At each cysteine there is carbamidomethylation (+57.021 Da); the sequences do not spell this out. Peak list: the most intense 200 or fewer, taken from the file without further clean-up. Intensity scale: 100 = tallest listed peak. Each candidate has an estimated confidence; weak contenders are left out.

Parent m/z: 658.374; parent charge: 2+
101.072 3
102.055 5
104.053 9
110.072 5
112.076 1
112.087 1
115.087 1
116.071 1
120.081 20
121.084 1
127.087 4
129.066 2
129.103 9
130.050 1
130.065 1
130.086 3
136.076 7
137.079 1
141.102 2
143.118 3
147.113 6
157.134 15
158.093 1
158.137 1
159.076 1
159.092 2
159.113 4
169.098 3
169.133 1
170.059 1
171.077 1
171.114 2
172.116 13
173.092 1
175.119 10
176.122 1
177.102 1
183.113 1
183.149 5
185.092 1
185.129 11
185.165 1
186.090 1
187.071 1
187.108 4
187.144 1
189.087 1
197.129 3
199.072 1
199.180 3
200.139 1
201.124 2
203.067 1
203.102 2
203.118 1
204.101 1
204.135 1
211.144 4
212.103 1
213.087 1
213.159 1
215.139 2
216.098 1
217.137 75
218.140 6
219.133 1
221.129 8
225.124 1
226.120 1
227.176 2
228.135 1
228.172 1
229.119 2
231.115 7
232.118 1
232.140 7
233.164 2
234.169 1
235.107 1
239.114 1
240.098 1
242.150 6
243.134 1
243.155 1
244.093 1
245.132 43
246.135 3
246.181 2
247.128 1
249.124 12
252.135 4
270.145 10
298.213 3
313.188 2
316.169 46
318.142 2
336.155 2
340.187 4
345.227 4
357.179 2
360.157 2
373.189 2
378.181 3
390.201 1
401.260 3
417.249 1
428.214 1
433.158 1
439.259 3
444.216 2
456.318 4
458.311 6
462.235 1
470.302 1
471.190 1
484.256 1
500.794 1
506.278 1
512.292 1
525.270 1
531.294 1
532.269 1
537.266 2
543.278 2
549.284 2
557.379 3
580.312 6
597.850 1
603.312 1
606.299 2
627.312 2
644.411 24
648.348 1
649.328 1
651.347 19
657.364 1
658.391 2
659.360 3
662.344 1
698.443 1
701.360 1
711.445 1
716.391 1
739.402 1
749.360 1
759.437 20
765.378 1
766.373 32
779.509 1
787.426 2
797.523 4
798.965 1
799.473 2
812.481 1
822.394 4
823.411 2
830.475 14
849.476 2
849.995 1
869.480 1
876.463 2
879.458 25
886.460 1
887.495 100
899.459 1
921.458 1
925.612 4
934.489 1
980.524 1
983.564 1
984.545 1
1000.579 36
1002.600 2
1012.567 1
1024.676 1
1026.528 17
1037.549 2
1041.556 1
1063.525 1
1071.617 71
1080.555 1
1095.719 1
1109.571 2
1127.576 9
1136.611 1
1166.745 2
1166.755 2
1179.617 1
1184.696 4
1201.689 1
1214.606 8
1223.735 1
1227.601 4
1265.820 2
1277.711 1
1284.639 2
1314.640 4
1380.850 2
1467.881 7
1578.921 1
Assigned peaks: y1 +R (175.119), y2 +G (232.140), y3 +L (345.227), y4 +L (458.311), y5 +V (557.379), y6 +S (644.411), y7 +D (759.437), y8 +A (830.475), y9 +G (887.495), y10 +L (1000.579), y10++ (500.794), y11 +A (1071.617), y12 +I (1184.696), b2 +MI (245.132), b3 +A (316.169), y1-NH3 (158.093), y9-H2O (869.480), a2 (217.137), int GA-CO (101.072), int GA (129.066), int LG-CO (143.118), int IA-CO (157.134), int AD-CO (159.076), int SV-CO (159.113), int SV-H2O (169.098), int LG (171.114), int IA (185.129), int VL-CO (185.165), int AD (187.071), int SV (187.108), int LL-CO (199.180), int DS (203.067), int VL (213.159), int LL (227.176), int ALG (242.150), int GAD (244.093), int IAL (298.213), int ALGA (313.188), int LGAD (357.179), immonium M (104.053), immonium R-NH3 (112.087), int IA-CO isotope (158.137), y1 isotope (176.122), a2 isotope (218.140), int ALG isotope (243.155), b2 isotope (246.135)
First choice: MIALGADSVLLGR
Reliability: high
Competing matches: none in contention
Elemental formula: C57H102N16O17S; Bond coverage: 12 of 12; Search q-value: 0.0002; Protein's organism: Enterobacter cloacae; Order not shown by the fragments: none

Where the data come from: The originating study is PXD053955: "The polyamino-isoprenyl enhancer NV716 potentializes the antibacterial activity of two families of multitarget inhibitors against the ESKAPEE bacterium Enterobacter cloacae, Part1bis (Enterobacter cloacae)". Species of origin: Enterobacter cloacae. Conditions of this sample: strain: ATCC 23355; material: cell lysate; extract: streptavidin enrichment of click-labelled proteins. Enzyme used for proteolysis: trypsin. The instrument used was Q Exactive Plus. Fragment peaks have been charge-reduced to 1+ wherever their charge could be determined.